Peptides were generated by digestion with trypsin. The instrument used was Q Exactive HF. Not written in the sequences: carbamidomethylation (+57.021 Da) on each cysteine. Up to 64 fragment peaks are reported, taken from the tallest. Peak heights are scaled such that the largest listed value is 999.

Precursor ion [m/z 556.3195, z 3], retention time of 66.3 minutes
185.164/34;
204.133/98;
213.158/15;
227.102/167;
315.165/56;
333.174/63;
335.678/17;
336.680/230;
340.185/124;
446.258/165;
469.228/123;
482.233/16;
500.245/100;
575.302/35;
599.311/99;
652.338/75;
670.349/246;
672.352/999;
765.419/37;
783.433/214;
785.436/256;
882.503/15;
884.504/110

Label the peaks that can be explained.
672.352 (y6), 785.436 (y7), 670.349 (b8), 336.680 (y6++), 783.433 (b9), 227.102 (int. PE), 446.258 (y4), 340.185 (int. LPE), 469.228 (int. PELE), 884.504 (y8), 500.245 (b6), 599.311 (b7), 204.133 (y2), 652.338 (b8-H2O), 333.174 (y3), 315.165 (y3-H2O), 765.419 (b9-H2O), 575.302 (y5), 185.164 (int. LV-CO), 482.233 (b6-H2O), 882.503 (b10), 213.158 (int. LV)

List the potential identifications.
#1 TGAAQAVALVLPELEGK (0.99)

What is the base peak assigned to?
The identity of the m/z 672.352 peak is y6: the last 6 residues (PELEGK), charge 1+.

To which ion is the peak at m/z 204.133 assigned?
m/z 204.133 is due to y2, that is, the last 2 residues (GK), charge 1+.

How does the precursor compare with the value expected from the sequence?
That is an error of +3.9 ppm, since the calculated m/z is 556.3173.

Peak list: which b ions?
b6, b7, b8, b9 and b10.